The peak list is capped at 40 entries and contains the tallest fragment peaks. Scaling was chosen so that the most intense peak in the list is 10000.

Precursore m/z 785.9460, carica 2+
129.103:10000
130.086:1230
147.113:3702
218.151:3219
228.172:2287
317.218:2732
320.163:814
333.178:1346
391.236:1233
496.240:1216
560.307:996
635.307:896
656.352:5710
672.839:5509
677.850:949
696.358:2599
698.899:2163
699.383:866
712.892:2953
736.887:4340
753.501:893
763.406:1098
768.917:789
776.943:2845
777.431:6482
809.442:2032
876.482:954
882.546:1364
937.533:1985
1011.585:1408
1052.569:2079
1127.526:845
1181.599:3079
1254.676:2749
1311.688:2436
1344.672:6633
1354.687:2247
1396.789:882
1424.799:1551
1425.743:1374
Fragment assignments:
* 147.11 = y1 +K
* 317.22 = y3 +GI
* 560.31 = y5 +NE
* 753.50 = b6
* 882.55 = b7 +E
* 1011.59 = b8 +E
* 1254.68 = b10 +NE
* 1311.69 = b11 +G
* 656.35 = b11++
* 1424.80 = b12 +I
* 712.89 = b12++
* 129.10 = y1-H2O
* 130.09 = y1-NH3
* 1425.74 = y12-NH3
* 1396.79 = a12
* 776.94 = precursor-H2O++
* 777.43 = precursor-NH3++
Proposed peptides:
* KLRELLEENEGIK (0.99)
Molecular formula: C68H119N19O23 | Calculated monoisotopic mass: 1569.8726 Da | Taxon: Methanococcus maripaludis | Measured neutral mass: 1569.877 Da | Order not fixed by the main ion series: K1-L6, N9-E10
Probable second peptide in the scan: VKYEDKISLYDAK (2+, m/z 786.42): y2 218.15, b2 228.17, y3 333.18, b3 391.24, y4 496.24, b5 635.31, y6 696.36, b6 763.41, y7 809.44, b7 876.48, y8 937.53, y9 1052.57, y11 1344.67, b11 1354.69

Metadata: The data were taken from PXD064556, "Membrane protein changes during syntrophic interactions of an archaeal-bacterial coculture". Species in the dataset: Nitratidesulfovibrio vulgaris str. Hildenborough and Methanococcus maripaludis S2. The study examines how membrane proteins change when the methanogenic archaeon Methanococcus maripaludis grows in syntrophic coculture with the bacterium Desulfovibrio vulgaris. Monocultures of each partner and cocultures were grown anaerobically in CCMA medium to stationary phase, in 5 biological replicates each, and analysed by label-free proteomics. Conditions of this sample: treatment: monoculture; material: whole cells; medium: CCMA medium, anaerobic, 37 °C; time: stationary phase. Digestion protease: trypsin. The fragmentation method was HCD, and the measurements were made on Orbitrap Exploris 480.